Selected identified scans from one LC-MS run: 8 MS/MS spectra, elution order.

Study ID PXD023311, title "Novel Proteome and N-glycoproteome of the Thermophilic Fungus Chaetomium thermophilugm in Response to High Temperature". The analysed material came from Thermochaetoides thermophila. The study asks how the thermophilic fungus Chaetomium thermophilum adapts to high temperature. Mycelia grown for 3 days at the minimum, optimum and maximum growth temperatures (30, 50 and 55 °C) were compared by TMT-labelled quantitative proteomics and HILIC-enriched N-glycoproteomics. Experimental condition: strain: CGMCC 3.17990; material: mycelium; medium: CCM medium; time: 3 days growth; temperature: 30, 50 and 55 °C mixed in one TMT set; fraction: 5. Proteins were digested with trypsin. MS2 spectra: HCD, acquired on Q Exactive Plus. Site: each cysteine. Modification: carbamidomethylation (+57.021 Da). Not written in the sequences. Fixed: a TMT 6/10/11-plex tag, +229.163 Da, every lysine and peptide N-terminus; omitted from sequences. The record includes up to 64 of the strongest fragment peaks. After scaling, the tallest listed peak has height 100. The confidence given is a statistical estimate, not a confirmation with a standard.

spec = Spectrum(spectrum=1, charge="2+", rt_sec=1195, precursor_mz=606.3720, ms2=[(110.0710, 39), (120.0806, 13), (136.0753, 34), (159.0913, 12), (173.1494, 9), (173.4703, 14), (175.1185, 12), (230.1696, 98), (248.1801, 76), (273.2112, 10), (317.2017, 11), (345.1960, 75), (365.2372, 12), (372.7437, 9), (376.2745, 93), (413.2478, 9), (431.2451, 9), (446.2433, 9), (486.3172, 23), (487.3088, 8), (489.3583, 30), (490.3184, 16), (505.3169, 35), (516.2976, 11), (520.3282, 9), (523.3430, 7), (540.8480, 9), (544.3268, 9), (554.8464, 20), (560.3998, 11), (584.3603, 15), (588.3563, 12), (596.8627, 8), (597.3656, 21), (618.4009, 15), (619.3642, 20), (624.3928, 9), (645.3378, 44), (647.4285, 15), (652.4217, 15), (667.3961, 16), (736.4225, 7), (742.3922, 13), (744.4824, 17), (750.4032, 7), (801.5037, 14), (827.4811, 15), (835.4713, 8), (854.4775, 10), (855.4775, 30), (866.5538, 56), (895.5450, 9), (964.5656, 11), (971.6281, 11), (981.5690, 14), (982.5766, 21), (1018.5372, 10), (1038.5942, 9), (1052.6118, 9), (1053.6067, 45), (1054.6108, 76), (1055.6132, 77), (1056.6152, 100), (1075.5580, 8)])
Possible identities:
1) STGLTFK - 0.90
Elemental formula: C50[13C]8H96N10[15N]2O15; Share of listed intensity explained: 18%; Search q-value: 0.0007
Ion assignments: 120.08 (immonium F), 230.17 (cleaved tag), 317.20 (b1), 376.27 (y1), 523.34 (y2), 588.36 (b4), 597.37 (p-18^2+), 624.39 (y3), 895.55 (y6)

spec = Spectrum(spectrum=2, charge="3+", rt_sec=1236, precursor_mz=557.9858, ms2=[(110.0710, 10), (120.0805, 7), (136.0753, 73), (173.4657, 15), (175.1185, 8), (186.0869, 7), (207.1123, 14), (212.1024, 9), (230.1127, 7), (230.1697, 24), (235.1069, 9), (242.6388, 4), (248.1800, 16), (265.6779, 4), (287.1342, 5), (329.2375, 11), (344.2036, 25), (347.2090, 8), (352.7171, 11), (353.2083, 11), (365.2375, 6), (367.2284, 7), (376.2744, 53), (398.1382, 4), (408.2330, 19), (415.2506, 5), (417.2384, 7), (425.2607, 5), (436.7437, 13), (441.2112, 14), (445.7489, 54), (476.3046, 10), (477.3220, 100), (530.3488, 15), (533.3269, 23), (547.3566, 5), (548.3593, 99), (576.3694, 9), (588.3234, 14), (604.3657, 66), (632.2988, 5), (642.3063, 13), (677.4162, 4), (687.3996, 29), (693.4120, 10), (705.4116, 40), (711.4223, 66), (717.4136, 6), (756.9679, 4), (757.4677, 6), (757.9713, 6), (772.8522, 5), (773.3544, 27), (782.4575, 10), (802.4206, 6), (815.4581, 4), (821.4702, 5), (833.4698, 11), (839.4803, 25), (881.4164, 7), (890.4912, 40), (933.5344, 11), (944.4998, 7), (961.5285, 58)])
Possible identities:
1) VFGATQGAYATK - 0.99
Elemental formula: C71[13C]8H124N16[15N]2O21; Share of listed intensity explained: 72%; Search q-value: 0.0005
Ion assignments: 120.08 (immonium F), 136.08 (immonium Y), 186.09 (internal QG), 207.11 (internal AY-28), 212.10 (internal TQ-18), 230.11 (internal TQ), 230.17 (cleaved tag), 235.11 (internal AY), 265.68 (y3-18^2+), 287.13 (internal TQG), 329.24 (b1), 347.21 (y4-18^2+), 376.27 (y1), 476.30 (b2), 477.32 (y2), 530.35 (y3-18), 533.33 (b3), 548.36 (y3), 576.37 (a4), 604.37 (b4), 677.42 (a5), 687.40 (b5-18), 693.41 (y4-18), 705.41 (b5), 711.42 (y4), 782.46 (y5), 815.46 (b6-18), 821.47 (y6-18), 833.47 (b6), 839.48 (y6), 890.49 (b7), 933.53 (a8), 944.50 (b8-17), 961.53 (b8)

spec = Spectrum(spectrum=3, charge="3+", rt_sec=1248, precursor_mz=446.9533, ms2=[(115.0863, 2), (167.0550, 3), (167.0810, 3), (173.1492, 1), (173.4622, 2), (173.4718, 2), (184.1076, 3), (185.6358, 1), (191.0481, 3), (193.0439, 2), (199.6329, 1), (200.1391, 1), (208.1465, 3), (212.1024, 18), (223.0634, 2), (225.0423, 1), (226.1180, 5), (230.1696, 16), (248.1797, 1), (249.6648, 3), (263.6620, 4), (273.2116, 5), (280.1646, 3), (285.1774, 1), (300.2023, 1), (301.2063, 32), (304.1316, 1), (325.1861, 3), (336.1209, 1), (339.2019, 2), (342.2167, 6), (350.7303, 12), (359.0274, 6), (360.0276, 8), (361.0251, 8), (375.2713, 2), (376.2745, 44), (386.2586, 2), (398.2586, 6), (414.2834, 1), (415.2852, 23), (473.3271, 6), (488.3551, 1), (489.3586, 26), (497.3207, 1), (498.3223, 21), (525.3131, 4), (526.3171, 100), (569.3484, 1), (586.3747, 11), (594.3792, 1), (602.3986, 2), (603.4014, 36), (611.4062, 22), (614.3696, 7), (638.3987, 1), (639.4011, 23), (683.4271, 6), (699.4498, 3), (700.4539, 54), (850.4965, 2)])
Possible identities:
1) APQIPNIK - 0.99
Elemental formula: C56[13C]8H109N13[15N]2O15; Share of listed intensity explained: 79%; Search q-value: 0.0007
Ion assignments: 184.11 (internal PN-28), 212.10 (internal PN), 226.12 (internal PQ), 230.17 (cleaved tag), 273.21 (a1), 301.21 (b1), 325.19 (internal IPN), 339.20 (internal PQI), 342.22 (y4-17^2+), 350.73 (y4^2+), 376.27 (y1), 398.26 (b2), 489.36 (y2), 498.32 (a3), 526.32 (b3), 586.37 (y3-17), 603.40 (y3), 611.41 (a4), 639.40 (b4), 683.43 (y4-17), 700.45 (y4), 850.50 (b6)

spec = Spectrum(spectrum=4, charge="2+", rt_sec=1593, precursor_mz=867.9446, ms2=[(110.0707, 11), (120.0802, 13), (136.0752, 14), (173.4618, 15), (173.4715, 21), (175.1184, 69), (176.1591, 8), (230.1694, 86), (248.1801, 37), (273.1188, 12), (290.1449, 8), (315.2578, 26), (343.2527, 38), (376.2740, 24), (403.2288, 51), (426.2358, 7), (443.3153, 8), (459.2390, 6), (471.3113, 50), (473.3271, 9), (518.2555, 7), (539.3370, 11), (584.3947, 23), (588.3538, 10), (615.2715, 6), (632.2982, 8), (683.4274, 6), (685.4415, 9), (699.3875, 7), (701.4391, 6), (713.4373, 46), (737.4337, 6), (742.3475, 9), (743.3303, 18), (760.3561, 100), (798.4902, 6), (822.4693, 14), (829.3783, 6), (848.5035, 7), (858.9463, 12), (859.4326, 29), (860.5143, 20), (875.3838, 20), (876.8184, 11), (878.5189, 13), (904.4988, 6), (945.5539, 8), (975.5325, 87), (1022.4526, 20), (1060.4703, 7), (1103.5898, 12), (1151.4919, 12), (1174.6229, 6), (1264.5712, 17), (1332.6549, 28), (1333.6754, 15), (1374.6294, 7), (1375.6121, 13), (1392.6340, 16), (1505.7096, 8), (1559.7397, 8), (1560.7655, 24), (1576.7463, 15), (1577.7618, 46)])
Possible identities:
1) LQLEFDQNDIDR - 0.99
Elemental formula: C72[13C]4H120N19[15N]O26; Share of listed intensity explained: 69%; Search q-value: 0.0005
Ion assignments: 120.08 (immonium F), 175.12 (y1), 230.17 (cleaved tag), 273.12 (y2-17), 290.14 (y2), 315.26 (a1), 343.25 (b1), 403.23 (y3), 443.32 (a2), 471.31 (b2), 518.26 (y4), 584.39 (b3), 615.27 (y5-17), 632.30 (y5), 685.44 (a4), 713.44 (b4), 742.35 (y6-18), 743.33 (y6-17), 760.36 (y6), 858.95 (p-18^2+), 859.43 (p-17^2+), 875.38 (y7), 975.53 (b6), 1022.45 (y8), 1103.59 (b7), 1151.49 (y9), 1264.57 (y10), 1332.65 (b9), 1374.63 (y11-18), 1375.61 (y11-17), 1392.63 (y11), 1560.77 (b11)

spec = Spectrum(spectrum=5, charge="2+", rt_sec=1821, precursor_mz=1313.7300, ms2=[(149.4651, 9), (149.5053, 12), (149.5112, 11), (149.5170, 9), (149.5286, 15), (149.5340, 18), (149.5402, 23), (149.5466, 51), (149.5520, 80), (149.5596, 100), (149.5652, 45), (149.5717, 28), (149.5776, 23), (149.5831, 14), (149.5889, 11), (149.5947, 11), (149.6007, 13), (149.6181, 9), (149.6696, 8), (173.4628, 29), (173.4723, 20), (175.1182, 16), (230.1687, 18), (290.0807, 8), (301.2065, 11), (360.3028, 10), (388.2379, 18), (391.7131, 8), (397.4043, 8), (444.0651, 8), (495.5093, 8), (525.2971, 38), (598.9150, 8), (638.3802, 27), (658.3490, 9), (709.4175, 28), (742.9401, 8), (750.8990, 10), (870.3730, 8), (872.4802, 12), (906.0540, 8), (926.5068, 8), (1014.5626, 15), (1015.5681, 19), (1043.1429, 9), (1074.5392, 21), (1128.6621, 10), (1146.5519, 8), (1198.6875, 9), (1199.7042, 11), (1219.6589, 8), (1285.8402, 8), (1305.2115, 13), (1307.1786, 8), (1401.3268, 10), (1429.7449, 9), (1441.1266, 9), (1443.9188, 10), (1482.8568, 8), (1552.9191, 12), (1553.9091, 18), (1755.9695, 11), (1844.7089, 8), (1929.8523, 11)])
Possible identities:
1) ASHLAYSDAGLLAIQITGQAAAVR - 0.90
Elemental formula: C113[13C]4H193N32[15N]O35; Share of listed intensity explained: 26%; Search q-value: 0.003
Ion assignments: 175.12 (y1), 230.17 (cleaved tag), 301.21 (b1), 388.24 (b2), 525.30 (b3), 638.38 (b4), 709.42 (b5), 872.48 (b6), 1014.56 (y10), 1015.57 (y10 isotope), 1074.54 (b8), 1198.69 (y12), 1305.21 (p-17^2+), 1552.92 (y16), 1553.91 (y16 isotope)

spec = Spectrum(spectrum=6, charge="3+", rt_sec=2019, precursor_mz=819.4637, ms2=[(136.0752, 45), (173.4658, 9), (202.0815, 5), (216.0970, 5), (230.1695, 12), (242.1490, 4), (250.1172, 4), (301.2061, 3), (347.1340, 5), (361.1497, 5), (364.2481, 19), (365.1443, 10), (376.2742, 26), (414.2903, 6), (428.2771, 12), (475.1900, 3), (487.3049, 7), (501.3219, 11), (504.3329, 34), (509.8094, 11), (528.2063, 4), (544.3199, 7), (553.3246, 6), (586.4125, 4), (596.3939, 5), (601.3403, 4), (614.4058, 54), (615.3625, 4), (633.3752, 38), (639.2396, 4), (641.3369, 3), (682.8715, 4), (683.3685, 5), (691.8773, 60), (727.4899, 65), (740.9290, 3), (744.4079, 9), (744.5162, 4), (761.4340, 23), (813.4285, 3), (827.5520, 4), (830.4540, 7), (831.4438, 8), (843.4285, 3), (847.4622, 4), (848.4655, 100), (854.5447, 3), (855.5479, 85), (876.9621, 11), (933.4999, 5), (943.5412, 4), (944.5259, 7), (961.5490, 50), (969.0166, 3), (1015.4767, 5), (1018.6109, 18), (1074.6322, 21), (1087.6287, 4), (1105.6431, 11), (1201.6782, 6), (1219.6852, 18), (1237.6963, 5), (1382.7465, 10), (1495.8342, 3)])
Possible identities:
1) AISLIQYSNYLISQEQK - 0.99
Elemental formula: C106[13C]8H184N24[15N]2O33; Share of listed intensity explained: 78%; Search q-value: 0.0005
Ion assignments: 136.08 (immonium Y), 202.08 (internal SN), 216.10 (internal SQ), 230.17 (cleaved tag), 242.15 (internal IQ), 301.21 (b1), 347.13 (internal YSN-18), 365.14 (internal YSN), 376.27 (y1), 414.29 (b2), 487.30 (y2-17), 501.32 (b3), 504.33 (y2), 528.21 (internal YSNY), 586.41 (a4), 596.39 (b4-18), 614.41 (b4), 615.36 (y3-18), 633.38 (y3), 727.49 (b5), 744.41 (y4-17), 761.43 (y4), 827.55 (a6), 830.45 (y5-18), 831.44 (y5-17), 848.47 (y5), 855.55 (b6), 943.54 (y6-18), 944.53 (y6-17), 961.55 (y6), 1018.61 (b7), 1074.63 (y7), 1087.63 (b8-18), 1105.64 (b8), 1201.68 (b9-18), 1219.69 (b9), 1237.70 (y8), 1382.75 (b10), 1495.83 (b11)

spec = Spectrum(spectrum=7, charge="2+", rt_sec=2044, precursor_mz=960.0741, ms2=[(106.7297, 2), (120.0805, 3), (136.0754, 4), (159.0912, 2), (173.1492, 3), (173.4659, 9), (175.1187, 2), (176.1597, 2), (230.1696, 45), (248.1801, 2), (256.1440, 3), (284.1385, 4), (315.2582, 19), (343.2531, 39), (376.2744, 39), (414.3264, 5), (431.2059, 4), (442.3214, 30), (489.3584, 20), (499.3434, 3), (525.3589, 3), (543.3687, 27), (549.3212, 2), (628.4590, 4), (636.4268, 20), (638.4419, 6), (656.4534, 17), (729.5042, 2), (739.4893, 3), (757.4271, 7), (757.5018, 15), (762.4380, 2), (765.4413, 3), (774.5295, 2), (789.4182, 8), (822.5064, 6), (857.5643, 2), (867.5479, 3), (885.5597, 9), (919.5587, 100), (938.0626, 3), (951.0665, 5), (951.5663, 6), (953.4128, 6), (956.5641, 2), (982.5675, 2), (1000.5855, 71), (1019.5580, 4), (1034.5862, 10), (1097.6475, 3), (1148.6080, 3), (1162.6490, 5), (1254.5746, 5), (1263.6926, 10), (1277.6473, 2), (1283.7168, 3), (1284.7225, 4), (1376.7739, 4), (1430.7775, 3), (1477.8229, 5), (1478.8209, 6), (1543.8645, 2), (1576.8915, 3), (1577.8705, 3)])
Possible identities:
1) LVTLTQDPWFIK - 0.99
Elemental formula: C87[13C]8H149N17[15N]2O22; Share of listed intensity explained: 88%; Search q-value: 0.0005
Ion assignments: 120.08 (immonium F), 159.09 (immonium W), 230.17 (cleaved tag), 256.14 (internal PW-28), 284.14 (internal PW), 315.26 (a1), 343.25 (b1), 376.27 (y1), 414.33 (a2), 431.21 (internal PWF), 442.32 (b2), 489.36 (y2), 525.36 (b3-18), 543.37 (b3), 628.46 (a4), 636.43 (y3), 638.44 (b4-18), 656.45 (b4), 729.50 (a5), 739.49 (b5-18), 757.50 (b5), 822.51 (y4), 857.56 (a6), 867.55 (b6-18), 885.56 (b6), 919.56 (y5), 951.07 (p-18^2+), 951.57 (p-17^2+), 982.57 (b7-18), 1000.59 (b7), 1034.59 (y6), 1097.65 (b8), 1162.65 (y7), 1263.69 (y8), 1283.72 (b9), 1284.72 (b9 isotope), 1376.77 (y9), 1430.78 (b10), 1477.82 (y10), 1478.82 (y10 isotope), 1543.86 (b11), 1576.89 (y11)

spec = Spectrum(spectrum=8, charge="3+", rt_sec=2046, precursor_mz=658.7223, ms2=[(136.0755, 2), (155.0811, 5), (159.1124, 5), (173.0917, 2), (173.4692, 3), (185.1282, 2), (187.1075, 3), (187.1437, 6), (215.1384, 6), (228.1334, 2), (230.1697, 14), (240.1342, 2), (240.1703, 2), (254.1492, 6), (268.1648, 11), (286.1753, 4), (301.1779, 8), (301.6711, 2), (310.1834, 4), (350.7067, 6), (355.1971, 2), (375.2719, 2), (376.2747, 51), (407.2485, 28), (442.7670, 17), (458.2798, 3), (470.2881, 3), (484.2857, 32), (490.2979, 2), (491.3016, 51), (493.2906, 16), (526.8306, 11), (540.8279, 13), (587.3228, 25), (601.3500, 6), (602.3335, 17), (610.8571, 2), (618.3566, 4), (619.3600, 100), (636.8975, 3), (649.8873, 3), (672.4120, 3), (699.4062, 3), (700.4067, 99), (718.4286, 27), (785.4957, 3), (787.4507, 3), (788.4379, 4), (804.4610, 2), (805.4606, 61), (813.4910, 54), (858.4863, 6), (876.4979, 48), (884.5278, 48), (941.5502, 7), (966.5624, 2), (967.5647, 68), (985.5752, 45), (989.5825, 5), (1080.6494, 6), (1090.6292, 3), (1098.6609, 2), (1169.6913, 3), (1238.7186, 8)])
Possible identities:
1) DLELLATIASVQDK - 0.99
Elemental formula: C82[13C]8H154N18[15N]2O28; Share of listed intensity explained: 83%; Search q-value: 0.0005
Ion assignments: 155.08 (internal AT-18), 159.11 (internal SV-28), 173.09 (internal AT), 185.13 (internal LA), 187.11 (internal SV), 187.14 (internal TI-28), 215.14 (internal TI), 228.13 (internal VQ), 230.17 (cleaved tag), 268.16 (internal LAT-18), 286.18 (internal LAT), 301.18 (y3-18^2+), 301.67 (y3-17^2+), 310.18 (y3^2+), 376.27 (y1), 458.28 (b2), 491.30 (y2), 587.32 (b3), 601.35 (y3-18), 602.33 (y3-17), 619.36 (y3), 672.41 (a4), 700.41 (b4), 718.43 (y4), 785.50 (a5), 787.45 (y5-18), 788.44 (y5-17), 805.46 (y5), 813.49 (b5), 858.49 (y6-18), 876.50 (y6), 884.53 (b6), 967.56 (b7-18), 985.58 (b7), 989.58 (y7), 1080.65 (b8-18), 1090.63 (y8), 1098.66 (b8), 1169.69 (b9), 1238.72 (b10-18)